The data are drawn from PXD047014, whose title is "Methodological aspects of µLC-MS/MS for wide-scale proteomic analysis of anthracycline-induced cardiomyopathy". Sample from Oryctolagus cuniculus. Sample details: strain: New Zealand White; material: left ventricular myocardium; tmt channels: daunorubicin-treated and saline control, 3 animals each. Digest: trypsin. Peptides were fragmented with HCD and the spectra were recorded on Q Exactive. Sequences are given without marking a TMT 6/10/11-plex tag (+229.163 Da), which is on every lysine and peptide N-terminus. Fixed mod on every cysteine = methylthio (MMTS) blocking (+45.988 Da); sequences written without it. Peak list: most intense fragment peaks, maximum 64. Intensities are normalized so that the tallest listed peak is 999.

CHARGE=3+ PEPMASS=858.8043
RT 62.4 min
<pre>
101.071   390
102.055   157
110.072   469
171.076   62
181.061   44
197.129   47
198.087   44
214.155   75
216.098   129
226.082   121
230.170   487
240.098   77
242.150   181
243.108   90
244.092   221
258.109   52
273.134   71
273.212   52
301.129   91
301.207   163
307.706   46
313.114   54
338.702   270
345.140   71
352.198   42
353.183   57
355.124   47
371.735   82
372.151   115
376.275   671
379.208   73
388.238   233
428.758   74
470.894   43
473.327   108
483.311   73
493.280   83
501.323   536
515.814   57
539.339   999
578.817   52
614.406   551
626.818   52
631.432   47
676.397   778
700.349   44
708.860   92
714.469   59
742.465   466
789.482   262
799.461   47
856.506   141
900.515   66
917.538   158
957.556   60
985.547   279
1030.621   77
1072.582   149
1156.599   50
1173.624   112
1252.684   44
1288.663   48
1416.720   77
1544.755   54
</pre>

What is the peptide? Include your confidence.
ASLLQNESTNEQLQIHYK
How sure: confident
Could also be: nothing close

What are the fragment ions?
* 101.07 = immonium Q
* 102.06 = immonium E
* 110.07 = immonium H
* 198.09 = int. TN-H2O
* 214.16 = int. LQ-CO
* 216.10 = int. TN
* 226.08 = int. NE-H2O
* 230.17 = cleaved tag
* 240.10 = int. EQ-H2O
* 242.15 = int. LQ
* 243.11 = int. QN
* 244.09 = int. NE
* 258.11 = int. EQ
* 273.13 = int. HY-CO
* 273.21 = a1+
* 301.13 = int. HY
* 301.21 = b1+
* 338.70 = y3++
* 345.14 = int. TNE
* 372.15 = int. QNE
* 376.28 = y1+
* 379.21 = int. QIH
* 388.24 = b2+
* 473.33 = a3+
* 483.31 = b3-H2O+
* 501.32 = b3+
* 515.81 = y6++
* 539.34 = y2+
* 614.41 = b4+
* 676.40 = y3+
* 714.47 = a5+
* 742.47 = b5+
* 789.48 = y4+
* 856.51 = b6+
* 900.52 = y5-NH3+
* 917.54 = y5+
* 957.56 = a7+
* 985.55 = b7+
* 1030.62 = y6+
* 1072.58 = b8+
* 1156.60 = b9-NH3+
* 1173.62 = b9+
* 1416.72 = b11+